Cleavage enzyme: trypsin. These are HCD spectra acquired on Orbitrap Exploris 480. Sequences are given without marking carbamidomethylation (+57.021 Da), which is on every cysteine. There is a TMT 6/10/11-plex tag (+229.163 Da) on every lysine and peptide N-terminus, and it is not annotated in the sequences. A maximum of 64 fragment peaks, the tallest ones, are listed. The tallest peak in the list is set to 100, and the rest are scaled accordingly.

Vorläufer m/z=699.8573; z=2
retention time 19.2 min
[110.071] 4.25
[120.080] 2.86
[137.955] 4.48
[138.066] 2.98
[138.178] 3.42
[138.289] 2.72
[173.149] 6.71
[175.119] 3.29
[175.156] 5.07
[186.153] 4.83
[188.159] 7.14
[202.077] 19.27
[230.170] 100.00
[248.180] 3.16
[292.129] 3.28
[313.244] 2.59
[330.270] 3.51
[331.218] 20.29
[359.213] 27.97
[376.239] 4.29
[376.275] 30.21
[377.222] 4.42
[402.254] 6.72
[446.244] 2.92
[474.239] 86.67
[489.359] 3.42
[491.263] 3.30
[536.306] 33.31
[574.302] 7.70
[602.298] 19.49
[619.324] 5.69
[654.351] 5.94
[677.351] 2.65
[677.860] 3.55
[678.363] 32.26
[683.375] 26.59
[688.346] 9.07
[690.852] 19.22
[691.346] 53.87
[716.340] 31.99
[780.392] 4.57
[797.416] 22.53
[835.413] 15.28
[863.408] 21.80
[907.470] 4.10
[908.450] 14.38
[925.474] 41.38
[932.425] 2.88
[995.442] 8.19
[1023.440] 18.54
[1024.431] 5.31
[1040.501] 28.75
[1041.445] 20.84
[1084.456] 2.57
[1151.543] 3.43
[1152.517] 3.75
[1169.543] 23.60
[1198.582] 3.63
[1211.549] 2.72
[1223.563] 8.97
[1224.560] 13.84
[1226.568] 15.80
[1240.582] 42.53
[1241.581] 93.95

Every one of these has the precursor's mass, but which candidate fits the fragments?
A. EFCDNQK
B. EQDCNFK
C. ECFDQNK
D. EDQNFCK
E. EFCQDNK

D, peptide EDQNFCK.

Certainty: confident, 99%
Peak annotations: 230.170 is whole tag; 474.239 is b2+; 691.346 is prec-NH3++; 925.474 is y5+; 536.306 is y2+; 716.340 is b4+; 376.275 is y1+; 1040.501 is y6+; 359.213 is b1+; 683.375 is y3+; 797.416 is y4+; 863.408 is b5+; 331.218 is a1+; 602.298 is b3+; 690.852 is prec-H2O++; 1023.440 is b6+; 835.413 is a5+; 908.450 is y5-NH3+; 688.346 is a4+; 995.442 is a6+; 574.302 is a3+; 780.392 is y4-NH3+; 446.244 is a2+; 120.080 is immonium F